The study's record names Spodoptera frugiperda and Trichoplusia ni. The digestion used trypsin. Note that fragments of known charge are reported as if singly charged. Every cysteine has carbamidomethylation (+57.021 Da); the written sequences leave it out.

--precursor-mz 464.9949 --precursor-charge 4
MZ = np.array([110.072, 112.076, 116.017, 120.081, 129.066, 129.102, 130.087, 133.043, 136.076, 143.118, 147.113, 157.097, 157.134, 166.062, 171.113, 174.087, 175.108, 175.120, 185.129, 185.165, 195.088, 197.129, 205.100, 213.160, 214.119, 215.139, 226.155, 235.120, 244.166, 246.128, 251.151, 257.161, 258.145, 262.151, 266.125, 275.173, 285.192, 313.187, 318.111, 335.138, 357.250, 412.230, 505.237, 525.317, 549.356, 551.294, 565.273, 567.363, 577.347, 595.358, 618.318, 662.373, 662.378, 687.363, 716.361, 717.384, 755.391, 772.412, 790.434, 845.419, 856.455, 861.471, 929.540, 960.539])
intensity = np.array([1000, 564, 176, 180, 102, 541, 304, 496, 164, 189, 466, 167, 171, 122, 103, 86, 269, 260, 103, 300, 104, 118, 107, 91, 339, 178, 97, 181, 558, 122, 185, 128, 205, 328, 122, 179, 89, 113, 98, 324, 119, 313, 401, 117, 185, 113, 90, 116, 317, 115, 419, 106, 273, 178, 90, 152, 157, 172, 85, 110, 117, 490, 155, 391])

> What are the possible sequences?
NSLHTACIVAQHIHQK
Confidence in the match: 0.99

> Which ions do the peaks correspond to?
H immonium at 110.07, y1-H2O at 129.10, C(cam) immonium at 133.04, y7 at 861.47, y1 at 147.11, y8 at 960.54, y3 at 412.23, y1-NH3 at 130.09, y2-NH3 at 258.15, y2 at 275.17, y2-H2O at 257.16, y4 at 525.32, y5 at 662.37, a2 at 174.09, y6 at 790.43